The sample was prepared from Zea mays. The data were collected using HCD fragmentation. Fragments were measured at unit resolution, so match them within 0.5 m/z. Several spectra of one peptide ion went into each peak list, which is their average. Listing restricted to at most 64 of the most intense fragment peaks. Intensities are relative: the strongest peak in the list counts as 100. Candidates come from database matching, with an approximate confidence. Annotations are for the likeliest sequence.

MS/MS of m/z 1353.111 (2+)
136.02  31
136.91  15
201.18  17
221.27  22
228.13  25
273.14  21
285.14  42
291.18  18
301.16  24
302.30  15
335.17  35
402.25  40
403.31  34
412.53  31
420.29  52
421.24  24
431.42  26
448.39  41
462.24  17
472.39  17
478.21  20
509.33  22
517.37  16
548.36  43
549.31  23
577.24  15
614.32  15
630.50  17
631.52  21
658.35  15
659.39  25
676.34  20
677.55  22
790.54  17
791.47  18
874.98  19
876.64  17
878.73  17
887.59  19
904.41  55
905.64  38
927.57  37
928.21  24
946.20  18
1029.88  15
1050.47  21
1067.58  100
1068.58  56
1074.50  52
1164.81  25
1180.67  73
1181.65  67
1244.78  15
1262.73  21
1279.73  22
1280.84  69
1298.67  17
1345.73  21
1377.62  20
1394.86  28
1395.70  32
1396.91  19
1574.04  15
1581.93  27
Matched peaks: 136.02 = immonium Y, 228.13 = b2, 285.14 = b3, 420.29 = a4, 431.42 = b4-NH3, 448.39 = b4, 548.36 = y4, 630.50 = b6-H2O, 631.52 = b6-NH3, 658.35 = y5-H2O, 659.39 = y5-NH3, 676.34 = y5, 790.54 = y6, 887.59 = y7-NH3, 904.41 = y7, 1029.88 = y17²⁺, 1050.47 = y8-NH3, 1067.58 = y8, 1068.58 = y8 13C, 1180.67 = y9, 1181.65 = y9 13C, 1262.73 = y10-NH3, 1279.73 = y10, 1377.62 = y11-NH3, 1394.86 = y11
Candidate: LNGYISSDC(cam)DSVDVLYNNQHYTK, confident
Modified residues: carbamidomethylation on C9; Chemical formula: C116H173N31O42S; Theoretical neutral mass: 2704.2075 Da; Intensity explained: 48%; Bonds covered: 12 of 22; Residues whose order the peaks leave open: L1-N2, I5-S6, S7-V12, H20-K23